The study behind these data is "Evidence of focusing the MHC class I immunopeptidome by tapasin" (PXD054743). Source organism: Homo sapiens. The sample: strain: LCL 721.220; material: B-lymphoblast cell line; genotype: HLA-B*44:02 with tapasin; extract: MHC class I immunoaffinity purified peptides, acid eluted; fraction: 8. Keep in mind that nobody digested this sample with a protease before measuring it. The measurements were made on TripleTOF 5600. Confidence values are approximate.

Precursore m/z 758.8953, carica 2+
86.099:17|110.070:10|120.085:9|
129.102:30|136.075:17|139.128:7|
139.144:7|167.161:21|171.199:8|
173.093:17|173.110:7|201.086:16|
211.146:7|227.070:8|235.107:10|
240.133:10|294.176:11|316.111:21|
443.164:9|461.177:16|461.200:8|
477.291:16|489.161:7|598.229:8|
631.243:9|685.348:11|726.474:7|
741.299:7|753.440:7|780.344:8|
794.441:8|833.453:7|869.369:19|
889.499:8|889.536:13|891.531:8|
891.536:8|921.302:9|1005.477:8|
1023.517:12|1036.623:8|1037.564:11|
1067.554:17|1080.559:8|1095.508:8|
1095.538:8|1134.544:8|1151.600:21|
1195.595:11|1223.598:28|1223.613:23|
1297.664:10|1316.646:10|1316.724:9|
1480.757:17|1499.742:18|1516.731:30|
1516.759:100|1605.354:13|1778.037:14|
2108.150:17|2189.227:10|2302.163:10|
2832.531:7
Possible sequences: {"AEDFYSRLLQKF": 0.99}
Modifications: none
Calculated mass: 1515.7722 Da
Mass error: +2.5 ppm
Bond coverage: 6 of 11
From protein: Protein zwilch homolog (ZWILCH, Q9H900)
Organism: Homo sapiens
Order not fixed by the main ion series: A1-E2, F4-Y5, S6-R7, K11-F12
What each peak is: 294.176 y2 +KF | 891.536 y7 | 201.086 b2 +AE | 316.111 b3 +D | 869.369 b7 | 1095.538 b9 +LL | 1223.598 b10 +Q | 1037.564 y8-NH3 | 173.093 a2 | 1195.595 a10 | 1516.759 precursor | 136.075 Y immonium